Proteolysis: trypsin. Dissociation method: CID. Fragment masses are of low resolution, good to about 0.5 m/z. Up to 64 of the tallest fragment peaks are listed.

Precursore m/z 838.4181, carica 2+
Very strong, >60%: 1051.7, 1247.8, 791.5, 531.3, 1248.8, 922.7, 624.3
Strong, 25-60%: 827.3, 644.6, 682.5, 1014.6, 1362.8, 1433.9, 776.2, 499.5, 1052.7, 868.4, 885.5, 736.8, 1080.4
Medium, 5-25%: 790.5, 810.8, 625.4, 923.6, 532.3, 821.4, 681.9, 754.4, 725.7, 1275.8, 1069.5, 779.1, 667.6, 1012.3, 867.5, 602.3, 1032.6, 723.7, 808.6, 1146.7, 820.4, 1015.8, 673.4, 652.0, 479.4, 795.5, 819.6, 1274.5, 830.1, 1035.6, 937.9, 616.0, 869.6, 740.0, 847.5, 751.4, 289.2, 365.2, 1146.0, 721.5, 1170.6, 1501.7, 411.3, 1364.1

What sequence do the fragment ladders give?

The neutral mass is 1674.822 Da for the 2+ precursor at m/z 838.4181.

y ladder (C-terminus first), start = water + proton (19.018):
y2 289.2: +270.2 = possibly N + R
y4 531.3: +242.1 = possibly E + L/I, or K/Q + N
y5 644.6: +113.3 = L/I
y6 791.5: +146.9 = F
y7 922.7: +131.2 = M
y8 1051.7: +129.0 = E
y10 1247.8: +196.1 = possibly P + V
y11 1362.8: +115.0 = D
y12 1433.9: +71.1 = A
Difference between MH+ and the last y ion: 241.9 = possibly E + L/I, or K/Q + N

From a start of one proton (1.007), the b ions read from the N-terminal end:
b? 754.4: +753.4 = a gap that this step does not resolve
b? 885.5: +131.1 = M
b? 1032.6: +147.1 = F
b? 1274.5: +241.9 = possibly E + L/I, or K/Q + N
b? 1501.7: +227.2 = possibly A + R, or K/Q + V, or L/I + N
Remaining mass between the last b ion and MH+ - H2O: 156.1 = R

Joining the ladders at b 1274.5 and y 531.3: 129.0 = E
Joining the ladders at b 1274.5 and y 289.2: 113.1 = L/I
Joining the ladders at b 1501.7 and y 289.2: 114.1 = N

These steps get as far as <241.9>AD<196.1>EMFLELNR, leaving the gaps open. Mass does not tell L from I, so L stands for either.

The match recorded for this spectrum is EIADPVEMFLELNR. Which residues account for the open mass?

241.9 = EI (calculated 242.127)
196.1 = PV (calculated 196.121)
Whole peptide: calculated 1674.829 Da, measured 1674.822.

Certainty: 99%
Fragment ions:
1051.7,y8
1247.8,y10
791.5,y6
531.3,y4
1248.8,y10 isotope
922.7,y7
624.3,y10 2+
644.6,y5
1014.6,b9-H2O
1362.8,y11
1433.9,y12
1052.7,y8 isotope
885.5,b8
923.6,y7 isotope
532.3,y4 isotope
754.4,b7
867.5,b8-H2O
1032.6,b9
1015.8,b9-H2O isotope
1274.5,b11
289.2,y2
1501.7,b13
411.3,b4-H2O